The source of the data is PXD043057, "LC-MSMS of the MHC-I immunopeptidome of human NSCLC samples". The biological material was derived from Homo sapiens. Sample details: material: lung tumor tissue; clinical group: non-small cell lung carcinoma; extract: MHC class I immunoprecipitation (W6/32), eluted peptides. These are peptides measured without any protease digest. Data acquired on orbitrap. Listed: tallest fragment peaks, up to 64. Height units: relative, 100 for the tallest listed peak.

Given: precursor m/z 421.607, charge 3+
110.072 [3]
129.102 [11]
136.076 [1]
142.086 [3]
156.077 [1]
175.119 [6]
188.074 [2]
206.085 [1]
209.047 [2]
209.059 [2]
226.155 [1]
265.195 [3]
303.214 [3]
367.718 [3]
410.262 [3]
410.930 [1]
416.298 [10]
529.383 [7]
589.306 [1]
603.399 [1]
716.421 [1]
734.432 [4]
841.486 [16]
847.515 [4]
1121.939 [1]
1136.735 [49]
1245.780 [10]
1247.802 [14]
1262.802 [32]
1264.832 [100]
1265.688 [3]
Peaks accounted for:
- y1 +R, 175.12
- y2 +K, 303.21
- y3 +I, 416.30
- y4 +I, 529.38
- y4^2, 265.20
- b6, 734.43
- b6^2, 367.72
- b7 +I, 847.52
- b5-NH3, 589.31
- b6-H2O, 716.42
- precursor, 1262.80
- imm(Y), 136.08
Peptide: KRYGTKIIKR (confidence 0.90)
Elemental formula: C57H103N19O13; Share of listed intensity explained: 25%; Backbone bonds with an ion: 4 of 9; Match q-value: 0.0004; Taxon: Homo sapiens